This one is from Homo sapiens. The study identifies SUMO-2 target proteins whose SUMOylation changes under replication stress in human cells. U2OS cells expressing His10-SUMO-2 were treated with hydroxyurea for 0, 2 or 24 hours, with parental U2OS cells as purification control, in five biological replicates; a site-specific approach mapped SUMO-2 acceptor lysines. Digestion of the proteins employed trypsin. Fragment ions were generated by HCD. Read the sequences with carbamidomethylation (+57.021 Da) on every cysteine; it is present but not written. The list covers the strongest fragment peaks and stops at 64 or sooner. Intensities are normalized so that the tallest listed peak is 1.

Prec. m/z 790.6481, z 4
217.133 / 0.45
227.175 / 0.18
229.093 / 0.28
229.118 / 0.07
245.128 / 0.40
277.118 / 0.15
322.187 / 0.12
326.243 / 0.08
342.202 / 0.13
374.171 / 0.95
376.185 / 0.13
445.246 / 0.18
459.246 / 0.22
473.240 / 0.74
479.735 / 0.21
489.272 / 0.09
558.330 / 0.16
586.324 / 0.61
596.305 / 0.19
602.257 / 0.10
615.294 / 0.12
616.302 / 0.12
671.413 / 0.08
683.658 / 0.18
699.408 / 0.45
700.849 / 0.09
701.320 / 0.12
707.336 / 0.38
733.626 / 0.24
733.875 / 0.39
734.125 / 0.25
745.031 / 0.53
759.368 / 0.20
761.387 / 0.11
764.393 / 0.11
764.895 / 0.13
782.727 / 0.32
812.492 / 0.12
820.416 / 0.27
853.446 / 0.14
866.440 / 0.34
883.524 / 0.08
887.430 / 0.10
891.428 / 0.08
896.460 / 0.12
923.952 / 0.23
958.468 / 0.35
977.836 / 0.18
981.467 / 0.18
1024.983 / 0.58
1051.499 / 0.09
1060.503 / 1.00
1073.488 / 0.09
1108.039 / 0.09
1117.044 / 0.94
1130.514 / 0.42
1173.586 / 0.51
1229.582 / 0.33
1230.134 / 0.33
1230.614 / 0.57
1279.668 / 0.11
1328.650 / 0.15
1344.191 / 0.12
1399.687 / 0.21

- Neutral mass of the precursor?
  3158.563 Da, calculated as (m/z − 1.00728) × 4.

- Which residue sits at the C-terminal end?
  Arginine, i.e. R.

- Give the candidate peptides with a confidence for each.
  (+43.01)-GQPFEVLIIASDDGFKAVVGDAQYHHFR
Confidence: 0.99
Runners-up: n/a

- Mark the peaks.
  y2	322.187
y3	459.246
y4	596.305
y5	759.368
y6	887.430
y7	958.468
y7^2+	479.735
y8	1073.488
y9	1130.514
y10	1229.582
y10^2+	615.294
y11	1328.650
y12	1399.687
y13^2+	764.393
y15^2+	866.440
y16^2+	923.952
y16^3+	616.302
y17^2+	981.467
y18^2+	1024.983
y18^3+	683.658
y19^2+	1060.503
y19^3+	707.336
y20^2+	1117.044
y20^3+	745.031
y21^2+	1173.586
y21^3+	782.727
y22^2+	1230.134
y22^3+	820.416
y23^2+	1279.668
y23^3+	853.446
y24^2+	1344.191
y24^3+	896.460
y26^3+	977.836
y26^4+	733.626
b2	229.093
b5	602.257
b6	701.320
y19-H2O^2+	1051.499
y20-H2O^2+	1108.039
int(PF-CO)	217.133
int(LI)	227.175
int(EV)	229.118
int(PF)	245.128
int(FE)	277.118
int(VLI)	326.243
int(EVL)	342.202
int(PFE)	374.171
int(FEV)	376.185
int(PFEV)	473.240
int(FEVL)	489.272
int(PFEVL)	586.324
int(PFEVLI)	699.408
y26^4+ 13C	733.875
y26^4+ 13C2	734.125
y13^2+ 13C	764.895